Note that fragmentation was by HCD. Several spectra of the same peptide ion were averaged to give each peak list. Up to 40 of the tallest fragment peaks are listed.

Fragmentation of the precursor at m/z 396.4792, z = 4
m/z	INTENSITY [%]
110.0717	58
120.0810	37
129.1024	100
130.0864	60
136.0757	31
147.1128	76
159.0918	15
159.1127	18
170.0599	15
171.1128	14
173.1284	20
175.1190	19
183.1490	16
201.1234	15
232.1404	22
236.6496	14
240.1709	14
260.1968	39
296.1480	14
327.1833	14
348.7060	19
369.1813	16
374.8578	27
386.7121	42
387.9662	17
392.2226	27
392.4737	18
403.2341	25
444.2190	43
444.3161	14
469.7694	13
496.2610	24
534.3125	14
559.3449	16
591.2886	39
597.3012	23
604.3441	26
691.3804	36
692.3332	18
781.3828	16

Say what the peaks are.
110.0717: imm H; 129.1024: b2²⁺; 130.0864: y1-NH3; 136.0757: imm Y; 147.1128: y1; 240.1709: b2-NH3; 260.1968: y2; 348.7060: y6²⁺; 392.2226: p-NH3⁴⁺; 392.4737: p-NH3⁴⁺ M+1; 403.2341: b3-NH3; 444.3161: y4; 469.7694: y8²⁺; 559.3449: y5; 597.3012: b10-NH3²⁺

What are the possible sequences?
KKYPQLEHDAIIK (prob. 0.99)

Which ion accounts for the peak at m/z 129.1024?
mz=129.1024; ion=b2²⁺; description=the first 2 residues (KK), charge 2+

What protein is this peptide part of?
Type I restriction enzyme EcoKI endonuclease subunit (hsdR, P08956), residues 750 to 762.

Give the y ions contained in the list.
y1, y2, y4, y5, y6 and y8.

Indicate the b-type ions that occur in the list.
b2.